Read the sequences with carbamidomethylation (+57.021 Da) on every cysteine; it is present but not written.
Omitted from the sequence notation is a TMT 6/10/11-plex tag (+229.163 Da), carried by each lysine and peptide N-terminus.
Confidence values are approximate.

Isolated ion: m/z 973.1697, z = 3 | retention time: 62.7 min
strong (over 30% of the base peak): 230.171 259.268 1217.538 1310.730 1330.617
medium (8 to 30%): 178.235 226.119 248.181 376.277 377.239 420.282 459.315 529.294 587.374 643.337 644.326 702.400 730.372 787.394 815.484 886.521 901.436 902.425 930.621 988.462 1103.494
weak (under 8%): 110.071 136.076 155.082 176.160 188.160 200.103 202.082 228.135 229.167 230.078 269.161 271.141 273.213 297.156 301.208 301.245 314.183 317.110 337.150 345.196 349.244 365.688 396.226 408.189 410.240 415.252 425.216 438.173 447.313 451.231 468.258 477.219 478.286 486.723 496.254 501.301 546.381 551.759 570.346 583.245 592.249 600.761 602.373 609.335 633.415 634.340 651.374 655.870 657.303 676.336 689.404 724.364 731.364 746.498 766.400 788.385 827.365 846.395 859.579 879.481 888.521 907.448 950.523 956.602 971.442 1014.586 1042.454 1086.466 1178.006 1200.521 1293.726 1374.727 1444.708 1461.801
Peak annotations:
376.277,y1+
651.374,y3+
766.400,y4+
879.481,y5+
950.523,y6+
1374.727,y11+
301.208,b1+
415.252,b2+
529.294,b3+
643.337,b4+
730.372,b5+
787.394,b6+
901.436,b7+
988.462,b8+
1103.494,b9+
1217.538,b10+
1330.617,b11+
459.315,y2-CH4SO+
587.374,y3-CH4SO+
634.340,y3-NH3+
702.400,y4-CH4SO+
815.484,y5-CH4SO+
886.521,y6-CH4SO+
1014.586,y7-CH4SO+
1310.730,y11-CH4SO+
971.442,b8-NH3+
1086.466,b9-NH3+
1200.521,b10-NH3+
273.213,a1+
501.301,a3+
200.103,internal GAA
226.119,internal PGA
271.141,internal AAQ
297.156,internal PGAA
317.110,internal NSN[Deamidated]
425.216,internal PGAAQ
496.254,internal PGAAQA
230.171,whole tag
Call: ANNNSGNSN[Deamidated]NLLVPGAAQAIDQM[Oxidation]K selected as M+1 (0.85); ANNNSGNSNN[Deamidated]LLVPGAAQAIDQM[Oxidation]K selected as M+1 (0.05)
Modifications: deamidation on N9 and oxidation on M23
Chemical formula: C115[13C]8H204N34[15N]2O43S
Matched intensity: 53%
Protein: Small, acid-soluble spore protein A (sspA, P04831)
Position in protein: 2-25
Organism: Bacillus subtilis
Neutral mass: 2916.487 Da (M+1 peak)
Residues whose order the peaks leave open: L12-V13, P14-Q18, Q22-M23

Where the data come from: The sample material stems from Bacillus subtilis PY79. The sample: strain: PY79; material: mature spores; extract: high pH reversed-phase peptide fraction; fraction: 4. Protease for the digest: trypsin. Mass spectrometer used: Orbitrap Fusion.